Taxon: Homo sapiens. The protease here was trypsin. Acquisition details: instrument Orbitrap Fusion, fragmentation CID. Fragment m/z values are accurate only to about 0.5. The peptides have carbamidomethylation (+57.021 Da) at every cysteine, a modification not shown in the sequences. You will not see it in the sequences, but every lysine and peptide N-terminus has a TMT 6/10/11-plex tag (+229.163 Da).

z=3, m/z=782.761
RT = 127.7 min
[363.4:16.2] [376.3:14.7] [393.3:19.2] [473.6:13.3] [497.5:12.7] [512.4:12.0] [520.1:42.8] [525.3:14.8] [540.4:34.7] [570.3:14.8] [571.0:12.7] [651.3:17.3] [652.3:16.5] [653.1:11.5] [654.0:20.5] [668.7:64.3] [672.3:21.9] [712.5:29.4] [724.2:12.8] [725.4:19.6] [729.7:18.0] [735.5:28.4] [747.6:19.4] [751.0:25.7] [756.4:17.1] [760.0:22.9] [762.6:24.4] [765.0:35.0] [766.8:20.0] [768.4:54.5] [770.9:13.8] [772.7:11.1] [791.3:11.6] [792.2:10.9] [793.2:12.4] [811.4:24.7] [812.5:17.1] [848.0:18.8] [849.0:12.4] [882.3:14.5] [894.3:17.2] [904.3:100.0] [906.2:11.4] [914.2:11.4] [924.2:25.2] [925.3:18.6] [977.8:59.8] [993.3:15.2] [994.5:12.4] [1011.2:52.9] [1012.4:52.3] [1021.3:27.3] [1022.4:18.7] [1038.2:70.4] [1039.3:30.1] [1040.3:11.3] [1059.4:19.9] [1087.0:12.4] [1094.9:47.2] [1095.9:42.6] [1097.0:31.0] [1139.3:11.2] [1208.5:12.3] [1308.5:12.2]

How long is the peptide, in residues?
Peptide length = 19 residues.

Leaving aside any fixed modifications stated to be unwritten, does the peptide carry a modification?
No modification to report.

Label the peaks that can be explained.
mz,ion
520.1,y9++
570.3,y10++
668.7,y12++
724.2,b4+
768.4,y14++
793.2,b5-H2O+
904.3,y17++
906.2,b6-H2O+
924.2,b6+
925.3,b6+ iso1
977.8,y18++
993.3,b7-H2O+
1011.2,b7+
1038.2,y9+ or b17++
1139.3,y10+
1308.5,b10+

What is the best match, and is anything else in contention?
YFPSSLSPVTPSESLPRPR
Certainty: firm, 99%
Could also be: nothing close

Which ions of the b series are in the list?
b4, b6, b7 and b10.

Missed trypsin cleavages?
No site was missed.